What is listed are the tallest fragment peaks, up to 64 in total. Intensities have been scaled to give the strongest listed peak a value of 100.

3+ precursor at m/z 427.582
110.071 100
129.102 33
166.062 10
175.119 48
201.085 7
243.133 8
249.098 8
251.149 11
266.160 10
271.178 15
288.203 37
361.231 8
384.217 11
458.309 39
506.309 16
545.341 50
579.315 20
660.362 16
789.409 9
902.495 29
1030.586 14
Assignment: IHKLEDSGIIR
Certainty: very high, 99%
Runners-up: none
Modified residues: none | Molecular formula: C56H97N17O17 | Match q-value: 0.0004 | Residues the ladder does not order: I1-H2, G8-I9
Fragment matches: 110.071 (Imm-H), 175.119 (y1), 243.133 (internal-LE), 251.149 (b2), 266.160 (internal-HK), 271.178 (y2-NH3), 288.203 (y2), 361.231 (b3-H2O), 458.309 (y4), 545.341 (y5), 660.362 (y6), 789.409 (y7), 902.495 (y8), 1030.586 (y9)

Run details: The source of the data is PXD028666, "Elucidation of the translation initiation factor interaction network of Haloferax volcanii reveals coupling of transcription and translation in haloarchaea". Sample source (organism): Haloferax volcanii. Experimental condition: material: cytoplasmic extract, nickel affinity eluate; extract: His6-tag co-affinity isolation, tryptic digest. For digestion, trypsin was used. Fragmentation by HCD; spectra measured on LTQ Orbitrap Velos.